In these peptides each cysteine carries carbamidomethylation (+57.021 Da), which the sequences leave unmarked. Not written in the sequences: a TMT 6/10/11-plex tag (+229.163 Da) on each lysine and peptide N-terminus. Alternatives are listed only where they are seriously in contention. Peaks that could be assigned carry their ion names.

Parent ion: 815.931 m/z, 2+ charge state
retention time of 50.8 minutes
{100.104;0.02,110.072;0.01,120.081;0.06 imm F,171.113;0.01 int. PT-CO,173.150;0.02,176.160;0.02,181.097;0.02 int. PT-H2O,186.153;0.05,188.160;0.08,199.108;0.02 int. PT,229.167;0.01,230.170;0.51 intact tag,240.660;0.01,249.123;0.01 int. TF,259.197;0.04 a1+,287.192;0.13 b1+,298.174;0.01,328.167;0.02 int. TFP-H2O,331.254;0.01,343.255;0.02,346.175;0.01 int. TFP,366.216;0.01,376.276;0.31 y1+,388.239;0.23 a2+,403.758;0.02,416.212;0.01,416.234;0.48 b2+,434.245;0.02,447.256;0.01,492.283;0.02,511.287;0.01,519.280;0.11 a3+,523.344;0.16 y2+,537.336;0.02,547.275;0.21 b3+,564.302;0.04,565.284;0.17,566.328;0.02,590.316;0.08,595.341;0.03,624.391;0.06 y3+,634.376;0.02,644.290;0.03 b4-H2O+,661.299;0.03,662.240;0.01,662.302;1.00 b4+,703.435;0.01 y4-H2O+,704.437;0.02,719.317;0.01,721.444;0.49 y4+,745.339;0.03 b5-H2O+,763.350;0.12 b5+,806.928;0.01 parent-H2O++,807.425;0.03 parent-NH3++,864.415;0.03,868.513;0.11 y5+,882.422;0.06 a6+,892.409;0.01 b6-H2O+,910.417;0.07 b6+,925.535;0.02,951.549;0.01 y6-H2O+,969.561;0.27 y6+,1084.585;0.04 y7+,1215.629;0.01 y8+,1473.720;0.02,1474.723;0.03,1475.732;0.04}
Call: GEMDTFPTFK
Reliability: 99%
Other contenders: none found
PTMs: only the fixed ones; Theoretical neutral mass: 1629.8478 Da; Matched intensity: 83%; Bonds covered: 9 of 9; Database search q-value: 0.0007; Protein: ATP synthase peripheral stalk subunit F6, mitochondrial (Atp5pf, P97450); Protein positions: 85-94; Protein's organism: Mus musculus; Precursor neutral mass: 1629.847 Da

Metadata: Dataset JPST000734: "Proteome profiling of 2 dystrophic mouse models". The biological material was derived from Mus musculus. Recorded for this sample: strain: C57BL/6 background; material: tibialis anterior muscle; health: mixed: healthy and Duchenne muscular dystrophy models; time: 16 weeks of age; multiplexed genotypes: wild type, mdx, mdx52 (3 mice each); fraction: IEF fraction 25. Digestion enzyme: trypsin. Instrument: Q Exactive (fragmentation by HCD).